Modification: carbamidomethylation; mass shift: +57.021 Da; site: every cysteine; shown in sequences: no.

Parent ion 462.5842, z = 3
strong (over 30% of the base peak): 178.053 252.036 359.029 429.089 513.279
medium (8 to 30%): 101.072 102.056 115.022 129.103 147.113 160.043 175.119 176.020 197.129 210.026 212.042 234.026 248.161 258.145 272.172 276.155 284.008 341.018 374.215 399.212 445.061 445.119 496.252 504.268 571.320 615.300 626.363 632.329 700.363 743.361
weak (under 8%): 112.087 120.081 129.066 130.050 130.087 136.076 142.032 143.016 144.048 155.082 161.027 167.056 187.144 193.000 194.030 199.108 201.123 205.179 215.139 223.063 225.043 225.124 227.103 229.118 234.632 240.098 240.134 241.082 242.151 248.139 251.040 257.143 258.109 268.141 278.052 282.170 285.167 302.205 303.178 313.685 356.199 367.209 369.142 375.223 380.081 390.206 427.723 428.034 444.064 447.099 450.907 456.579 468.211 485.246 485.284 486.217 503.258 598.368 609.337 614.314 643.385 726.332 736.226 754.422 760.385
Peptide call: QRVELQQEVEK
Posterior probability: 0.99
Modifications: none
Theoretical neutral mass: 1384.7310 Da
Error: -0.2 ppm
Matched intensity: 28%
Cleavages seen: 8 of 10
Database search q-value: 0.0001
Protein's organism: Homo sapiens
Measured neutral mass: 1384.731 Da
Order not fixed by the main ion series: Q1-R2, V3-E4
Peak annotations: {"y1": 147.113, "y2": 276.155, "y3": 375.223, "y4": 504.268, "y5": 632.329, "y6": 760.385, "b2": 285.167, "b4": 513.279, "b4++": 257.143, "b5": 626.363, "b5++": 313.685, "b6": 754.422, "y1-H2O": 129.103, "y1-NH3": 130.087, "y2-H2O": 258.145, "y5-H2O": 614.314, "y5-NH3": 615.300, "y6-NH3": 743.361, "b2-NH3": 268.141, "b3-NH3": 367.209, "b4-NH3": 496.252, "b4-H2O++": 248.139, "b5-NH3": 609.337, "a1": 101.072, "a4": 485.284, "a5": 598.368, "p-H2O+++": 456.579, "int QEVE": 486.217, "imm. E": 102.056, "imm. R-NH3": 112.087}

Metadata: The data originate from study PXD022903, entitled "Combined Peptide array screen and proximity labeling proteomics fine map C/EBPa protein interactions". Taxonomy: Homo sapiens. The proteins were cleaved with trypsin. Fragmented by HCD.